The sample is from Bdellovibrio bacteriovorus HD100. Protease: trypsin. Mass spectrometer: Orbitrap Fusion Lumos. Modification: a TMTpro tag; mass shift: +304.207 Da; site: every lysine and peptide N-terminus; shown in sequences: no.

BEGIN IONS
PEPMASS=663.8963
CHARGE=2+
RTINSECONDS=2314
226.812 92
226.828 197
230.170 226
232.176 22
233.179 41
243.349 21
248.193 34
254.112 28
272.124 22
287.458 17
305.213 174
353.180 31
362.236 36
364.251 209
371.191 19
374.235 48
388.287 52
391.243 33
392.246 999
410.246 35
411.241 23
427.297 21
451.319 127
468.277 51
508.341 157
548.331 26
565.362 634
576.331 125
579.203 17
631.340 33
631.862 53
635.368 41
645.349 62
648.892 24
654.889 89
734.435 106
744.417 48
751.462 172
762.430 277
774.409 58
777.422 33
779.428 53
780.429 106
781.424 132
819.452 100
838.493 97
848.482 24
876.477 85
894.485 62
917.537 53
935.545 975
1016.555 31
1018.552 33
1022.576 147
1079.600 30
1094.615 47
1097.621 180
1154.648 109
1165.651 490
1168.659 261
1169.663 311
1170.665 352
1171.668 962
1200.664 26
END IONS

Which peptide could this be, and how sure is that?
SPSSVGGK
Assignment confidence: secure, 99%
Next best: none

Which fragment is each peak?
254.112 is int PSS-H2O | 272.124 is int PSS | 305.213 is intact tag | 364.251 is a1 | 371.191 is int PSSV | 392.246 is b1 | 411.241 is y6-NH3(2+) | 451.319 is y1 | 468.277 is y7(2+) | 508.341 is y2 | 548.331 is a3 | 565.362 is y3 | 576.331 is b3 | 645.349 is b4-H2O | 654.889 is precursor-H2O(2+) | 734.435 is y5-NH3 | 744.417 is b5-H2O | 751.462 is y5 | 762.430 is b5 | 819.452 is b6 | 838.493 is y6 | 848.482 is a7 | 876.477 is b7 | 917.537 is y7-H2O | 935.545 is y7